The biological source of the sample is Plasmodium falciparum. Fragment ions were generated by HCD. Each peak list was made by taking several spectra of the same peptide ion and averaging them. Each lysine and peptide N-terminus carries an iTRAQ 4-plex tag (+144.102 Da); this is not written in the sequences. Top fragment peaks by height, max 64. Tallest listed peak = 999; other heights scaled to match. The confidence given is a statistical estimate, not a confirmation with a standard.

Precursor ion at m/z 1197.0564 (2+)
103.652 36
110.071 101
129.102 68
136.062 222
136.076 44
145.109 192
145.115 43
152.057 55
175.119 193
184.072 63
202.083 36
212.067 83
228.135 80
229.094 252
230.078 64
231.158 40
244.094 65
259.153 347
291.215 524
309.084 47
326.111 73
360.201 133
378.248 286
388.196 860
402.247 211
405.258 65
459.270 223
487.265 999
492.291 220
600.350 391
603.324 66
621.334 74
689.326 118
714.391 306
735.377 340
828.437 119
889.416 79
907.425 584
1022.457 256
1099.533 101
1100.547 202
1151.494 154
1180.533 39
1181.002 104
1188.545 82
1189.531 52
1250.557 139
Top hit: NEVLNNSNNVEDGDNENSK
Confidence: very high, 99%
Modified residues: only the fixed ones
Monoisotopic mass: 2392.0982 Da
Matched intensity: 79%
Cleavages seen: 15 of 18
Order not shown by the fragments: S7-N9, G13-D14
Fragment assignments:
145.11	cleaved tag
184.07	int. NS-18
202.08	int. NS
228.14	int. LN
229.09	int. NN
230.08	int. DN
231.16	a1
244.09	int. NE
259.15	b1
291.22	y1
360.20	a2
378.25	y2
388.20	b2
459.27	a3
487.27	b3
492.29	y3
600.35	b4
603.32	y4-18
621.33	y4
714.39	b5
735.38	y5
828.44	b6
889.42	y7-18
907.43	y7
1022.46	y8
1151.49	y9
1188.55	precursor-17^2
1250.56	y10